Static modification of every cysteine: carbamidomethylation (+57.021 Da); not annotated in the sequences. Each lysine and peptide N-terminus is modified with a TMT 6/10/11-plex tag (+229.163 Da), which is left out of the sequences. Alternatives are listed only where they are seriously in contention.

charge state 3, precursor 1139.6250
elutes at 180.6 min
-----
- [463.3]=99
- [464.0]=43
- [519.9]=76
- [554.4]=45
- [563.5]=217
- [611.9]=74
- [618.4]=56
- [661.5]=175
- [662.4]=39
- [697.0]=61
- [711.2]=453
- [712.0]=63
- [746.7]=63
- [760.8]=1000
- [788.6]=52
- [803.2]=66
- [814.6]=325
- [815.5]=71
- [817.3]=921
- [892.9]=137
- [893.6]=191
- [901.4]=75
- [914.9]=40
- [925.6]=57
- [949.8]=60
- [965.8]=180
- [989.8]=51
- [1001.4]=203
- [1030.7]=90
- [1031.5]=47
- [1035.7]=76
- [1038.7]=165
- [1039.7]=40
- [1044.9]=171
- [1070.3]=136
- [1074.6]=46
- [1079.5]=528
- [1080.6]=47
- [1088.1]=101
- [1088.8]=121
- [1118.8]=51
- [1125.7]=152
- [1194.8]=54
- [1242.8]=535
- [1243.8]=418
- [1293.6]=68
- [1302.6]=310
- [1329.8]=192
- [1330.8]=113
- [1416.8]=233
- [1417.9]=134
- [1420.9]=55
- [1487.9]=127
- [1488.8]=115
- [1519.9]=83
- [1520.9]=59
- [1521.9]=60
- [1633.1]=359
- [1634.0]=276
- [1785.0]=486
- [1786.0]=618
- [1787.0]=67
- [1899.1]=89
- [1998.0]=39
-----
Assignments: 463.3 [b7++], 519.9 [b8++], 563.5 [b9++], 611.9 [b10++], 618.4 [y3], 661.5 [b11++], 711.2 [b12++], 760.8 [b13++], 788.6 [b6], 814.6 [y5], 815.5 [y5 iso1], 817.3 [b14++], 892.9 [y15++ or b16-NH3++], 901.4 [b16++], 949.8 [y16++], 965.8 [b17++], 1001.4 [b18++], 1030.7 [y7], 1035.7 [b19-H2O++], 1038.7 [b8], 1039.7 [b8 iso1], 1044.9 [b19++], 1079.5 [b20-H2O++], 1088.1 [b20++], 1125.7 [b9], 1242.8 [y9], 1243.8 [y9 iso1], 1302.6 [b24++], 1329.8 [y10], 1330.8 [y10 iso1], 1416.8 [y11], 1417.9 [y11 iso1], 1420.9 [b12], 1487.9 [y12], 1488.8 [y12 iso1], 1519.9 [b13], 1520.9 [b13 iso1], 1633.1 [b14], 1634.0 [b14 iso1], 1785.0 [y15], 1786.0 [y15 iso1]
Peptide matches:
1. ASALSEHISPVVVIPAEASSPDSEPVLEK: very high, 99%
Modified residues: only the fixed ones
Elemental formula: C146[13C]8H252N34[15N]2O50
Precursor error: +1.2 ppm
Intensity explained: 86%
Bonds covered: 17 of 28
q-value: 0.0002
Measured neutral mass: 3415.853 Da
Residues whose order the peaks leave open: A1-E6, P15-A16, P21-D22, S23-E24, P25-V26, L27-K29

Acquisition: Sample from Homo sapiens. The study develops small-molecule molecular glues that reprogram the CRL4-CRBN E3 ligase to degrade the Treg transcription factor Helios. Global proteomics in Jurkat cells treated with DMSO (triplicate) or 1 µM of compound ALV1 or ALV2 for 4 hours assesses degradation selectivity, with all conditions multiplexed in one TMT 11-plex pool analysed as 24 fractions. Experimental condition: run type: fraction series; strain: Jurkat; material: cells; health: T-cell acute lymphoblastic leukemia cell line; time: 4 hours; tmt channels: vehicle (DMSO) x3, ALV1 1 µM, ALV2 1 µM; fraction: 18. Protein cleavage by trypsin. The peptide ions were fragmented by CID; the mass spectrometer was Orbitrap Fusion Lumos. Fragment m/z values are accurate only to about 0.5.